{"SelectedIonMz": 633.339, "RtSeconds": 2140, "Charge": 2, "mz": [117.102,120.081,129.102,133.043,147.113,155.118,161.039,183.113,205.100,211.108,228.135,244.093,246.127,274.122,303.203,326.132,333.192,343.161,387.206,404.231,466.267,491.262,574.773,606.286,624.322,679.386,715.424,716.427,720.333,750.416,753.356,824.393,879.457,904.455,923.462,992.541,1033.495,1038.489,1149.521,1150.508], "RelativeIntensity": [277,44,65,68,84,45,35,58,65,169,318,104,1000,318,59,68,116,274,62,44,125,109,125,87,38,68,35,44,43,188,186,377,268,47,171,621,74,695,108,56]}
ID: C(+57.02)ILEANVYGVK - very likely
PTMs: carbamidomethylation on C1
Share of listed intensity explained: 43%
Bonds covered: 6 of 10
Order not shown by the fragments: C1-I2, A5-V7, G9-V10
Labelled peaks: y1-H2O (129.102); a1 (133.043); y1 (147.113); a2 (246.127); b2 (274.122); y3 (303.203); b3 (387.206); y4 (466.267); precursor-H2O^2+ (624.322); y7 (750.416); y8 (879.457); y9 (992.541)
Apparently also in the isolation window: VQDVAFDSAWK [z=2] - b2 (228.135); y2 (333.192); b3 (343.161); y3 (404.231); y4 (491.262); y5 (606.286); y6 (753.356); y7 (824.393); y8 (923.462); y9 (1038.489)

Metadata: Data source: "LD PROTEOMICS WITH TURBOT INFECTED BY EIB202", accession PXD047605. This sample is of Scophthalmus maximus origin. Experimental condition: material: liver lipid droplets; time: 48 hours post-injection; treatment: PBS injection (control). Proteins were proteolysed with trypsin. Instrument = Q Exactive HF; fragmentation = HCD.